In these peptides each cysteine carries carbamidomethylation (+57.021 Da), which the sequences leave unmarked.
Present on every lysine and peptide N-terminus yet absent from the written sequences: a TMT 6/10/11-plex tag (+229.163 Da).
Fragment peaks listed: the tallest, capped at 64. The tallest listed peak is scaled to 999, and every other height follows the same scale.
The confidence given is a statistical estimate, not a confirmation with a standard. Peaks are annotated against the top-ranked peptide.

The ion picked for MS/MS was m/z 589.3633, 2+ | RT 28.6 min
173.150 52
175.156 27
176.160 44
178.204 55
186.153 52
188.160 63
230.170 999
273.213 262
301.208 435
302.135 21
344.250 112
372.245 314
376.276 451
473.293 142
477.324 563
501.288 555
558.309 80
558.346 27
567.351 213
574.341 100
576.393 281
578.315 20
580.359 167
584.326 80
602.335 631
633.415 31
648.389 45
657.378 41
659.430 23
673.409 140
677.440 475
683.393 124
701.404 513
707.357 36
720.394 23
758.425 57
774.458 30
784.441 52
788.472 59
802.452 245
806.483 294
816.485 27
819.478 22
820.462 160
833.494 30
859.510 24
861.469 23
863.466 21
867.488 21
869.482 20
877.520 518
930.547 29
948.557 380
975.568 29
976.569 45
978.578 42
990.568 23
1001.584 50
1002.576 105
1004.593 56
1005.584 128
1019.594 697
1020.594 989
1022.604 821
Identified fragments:
y_1 +K	376.276
y_3 +TV	576.393
y_4 +T	677.440
y_5 +E	806.483
y_6 +A	877.520
b_1 +A	301.208
b_2 +A	372.245
b_3 +E	501.288
b_4 +T	602.335
b_6 +TV	802.452
y_4-H2O	659.430
y_5-H2O	788.472
y_6-H2O	859.510
b_4-H2O	584.326
b_6-H2O	784.441
a_1	273.213
a_2	344.250
a_3	473.293
a_4	574.341
a_6	774.458
precursor-H2O++	580.359
AET internal	302.135
tag ion	230.170
Leading candidate: AAETTVK
Estimated confidence: unlikely, 35%
Lower-ranked matches: AEATVTK [unlikely, 30%]

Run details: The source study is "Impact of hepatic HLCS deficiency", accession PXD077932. The origin of the sample is Mus musculus. Conditions of this sample: run type: fraction series; material: liver; genotype: Hlcs floxed; time: 24 h fasted; tmt mix: eGFP-injected control and iCre-injected Hlcs liver knockout; fraction: 14. The enzyme used for digestion was trypsin. Instrument = Orbitrap Fusion Lumos; fragmentation = HCD.